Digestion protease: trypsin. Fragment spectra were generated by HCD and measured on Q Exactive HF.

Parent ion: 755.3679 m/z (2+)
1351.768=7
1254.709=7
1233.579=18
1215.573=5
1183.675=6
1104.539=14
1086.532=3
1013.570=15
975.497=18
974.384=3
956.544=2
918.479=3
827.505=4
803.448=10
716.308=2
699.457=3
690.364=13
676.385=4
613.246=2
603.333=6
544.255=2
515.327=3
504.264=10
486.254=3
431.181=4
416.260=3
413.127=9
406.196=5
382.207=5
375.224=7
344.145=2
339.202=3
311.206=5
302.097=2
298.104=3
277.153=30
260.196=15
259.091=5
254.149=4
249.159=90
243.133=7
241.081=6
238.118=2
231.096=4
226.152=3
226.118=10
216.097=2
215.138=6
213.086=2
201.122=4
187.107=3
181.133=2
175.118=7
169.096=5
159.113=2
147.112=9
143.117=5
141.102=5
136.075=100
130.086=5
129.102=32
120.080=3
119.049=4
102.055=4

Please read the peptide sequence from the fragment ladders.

The precursor ion (m/z 755.3679, charge 2+) has a neutral mass of 1508.721 Da.

y series from the C-terminal end, starting value H2O + H+ (19.018):
y1 147.112: +128.094 = K
y2 260.196: +113.084 = L/I
y3 375.224: +115.028 = D
y4 504.264: +129.040 = E
y5 603.333: +99.069 = V
y6 690.364: +87.031 = S
y7 803.448: +113.084 = L/I
y8 918.479: +115.031 = D
y9 975.497: +57.018 = G
y10 1104.539: +129.042 = E
y11 1233.579: +129.040 = E
Spacing between the final y ion and MH+: 276.15 = a gap that fits L/I + Y (order open)

b ladder, read from the N-terminal end, beginning with a proton (1.007):
b2 277.153: +276.146 = a gap that fits L/I + Y (order open)
b3 406.196: +129.043 = E

From these steps alone: <276.146>EEGDLSVEDLK. Read L as L or I.

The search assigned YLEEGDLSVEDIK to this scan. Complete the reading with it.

276.146 Da is YL, whose residues add up to 276.147.
Calculated mass 1508.725 Da; observed 1508.721 Da.

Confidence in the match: almost certain
Labelled peaks: 147.112 (y1), 260.196 (y2), 375.224 (y3), 504.264 (y4), 603.333 (y5), 690.364 (y6), 803.448 (y7), 918.479 (y8), 975.497 (y9), 1104.539 (y10), 1233.579 (y11), 277.153 (b2), 406.196 (b3), 129.102 (y1-H2O), 130.086 (y1-NH3), 486.254 (y4-H2O), 1086.532 (y10-H2O), 544.255 (y10-NH3^2+), 1215.573 (y11-H2O), 249.159 (a2), 159.113 (int. SV-CO), 169.096 (int. SV-H2O), 187.107 (int. SV), 201.122 (int. LS), 215.138 (int. LE-CO), 231.096 (int. EE-CO), 241.081 (int. EE-H2O), 243.133 (int. LE), 259.091 (int. EE), 302.097 (int. EGD), 344.145 (int. VED), 102.055 (imm(E)), 136.075 (imm(Y))